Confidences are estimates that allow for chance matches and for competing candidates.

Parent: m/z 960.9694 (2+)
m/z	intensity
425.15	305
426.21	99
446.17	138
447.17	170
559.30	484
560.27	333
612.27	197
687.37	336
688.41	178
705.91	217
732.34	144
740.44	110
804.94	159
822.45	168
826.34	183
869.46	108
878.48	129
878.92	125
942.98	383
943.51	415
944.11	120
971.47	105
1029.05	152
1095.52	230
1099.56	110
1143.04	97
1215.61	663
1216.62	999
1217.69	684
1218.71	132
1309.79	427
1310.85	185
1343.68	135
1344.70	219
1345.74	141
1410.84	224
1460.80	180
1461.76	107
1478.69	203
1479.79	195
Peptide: [TMTpro]-FQELGSETLTSEEF, 65%
Explained peaks:
* 1309.79 = b9
* 1095.52 = b7
* 1410.84 = b10
* 612.27 = y5
* 1310.85 = b9+i
* 826.34 = y7
* 822.45 = b4
* 1099.56 = y10

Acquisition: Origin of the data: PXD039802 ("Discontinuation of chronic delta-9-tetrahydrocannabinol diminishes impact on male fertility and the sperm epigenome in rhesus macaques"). The biological source of the sample is Macaca mulatta. Seminal fluid proteins digested on S-Trap micro with trypsin, labelled with TMTpro 18-plex in two plexes with pooled references; 2D reversed-phase fractionation (20 fractions), 140-min LC, Orbitrap Fusion SPS-MS3. The sample: run type: fraction series; material: seminal fluid; mixed conditions: pre-THC, moderate THC, heavy THC and post-discontinuation samples plus pooled reference. The sample was digested using trypsin. The measurements were made on Orbitrap Fusion. MS2 resolution: low (0.5 m/z tolerance).